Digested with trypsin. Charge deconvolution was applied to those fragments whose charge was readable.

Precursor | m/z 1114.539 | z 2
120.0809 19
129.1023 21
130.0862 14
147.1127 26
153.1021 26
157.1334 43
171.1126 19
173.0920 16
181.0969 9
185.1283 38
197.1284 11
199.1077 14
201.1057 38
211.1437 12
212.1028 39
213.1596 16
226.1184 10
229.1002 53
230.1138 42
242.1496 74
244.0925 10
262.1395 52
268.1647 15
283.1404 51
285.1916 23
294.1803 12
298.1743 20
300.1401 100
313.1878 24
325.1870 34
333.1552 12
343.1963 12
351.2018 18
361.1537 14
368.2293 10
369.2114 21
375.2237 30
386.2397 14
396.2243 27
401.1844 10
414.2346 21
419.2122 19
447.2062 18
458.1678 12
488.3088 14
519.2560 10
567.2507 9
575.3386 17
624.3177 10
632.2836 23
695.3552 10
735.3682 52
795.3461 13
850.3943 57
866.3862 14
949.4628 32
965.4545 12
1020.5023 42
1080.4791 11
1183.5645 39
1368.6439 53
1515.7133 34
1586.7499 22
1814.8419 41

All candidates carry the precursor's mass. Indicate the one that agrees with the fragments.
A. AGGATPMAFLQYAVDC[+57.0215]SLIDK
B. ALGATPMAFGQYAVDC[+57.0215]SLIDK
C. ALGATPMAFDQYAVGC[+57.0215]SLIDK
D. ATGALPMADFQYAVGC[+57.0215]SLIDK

ALGATPMAFGQYAVDC[+57.0215]SLIDK, choice B. Matched b and y ions by option: 10 for A, 18 for B, 14 for C and 12 for D.

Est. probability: 99%
Interpreted peaks: internal PMA 300.1401; b3 242.1496; y7 850.3943; internal PM 229.1002; y12 1368.6439; y6 735.3682; y2 262.1395; a2 157.1334; y9 1020.5023; internal GAT 230.1138; y16 1814.8419; y10 1183.5645; internal GAT-H2O 212.1028; internal PM-CO 201.1057; b2 185.1283; y13 1515.7133; y8 949.4628; y3 375.2237; b5-H2O 396.2243; y1 147.1127; b4 313.1878; a4 285.1916; internal PMAFGQ 632.2836; y14 1586.7499; b5 414.2346; y1-H2O 129.1023; F immonium 120.0809; internal LG 171.1126; internal PMAF 447.2062; y5 575.3386; internal AT 173.0920; y1-NH3 130.0862; internal TP 199.1077; a5 386.2397; internal C[+57.0215]SL 361.1537; y4 488.3088; internal LGAT 343.1963; internal FGQ 333.1552; internal ATPM 401.1844; b7-H2O 624.3177; b8-H2O 695.3552; internal TP-H2O 181.0969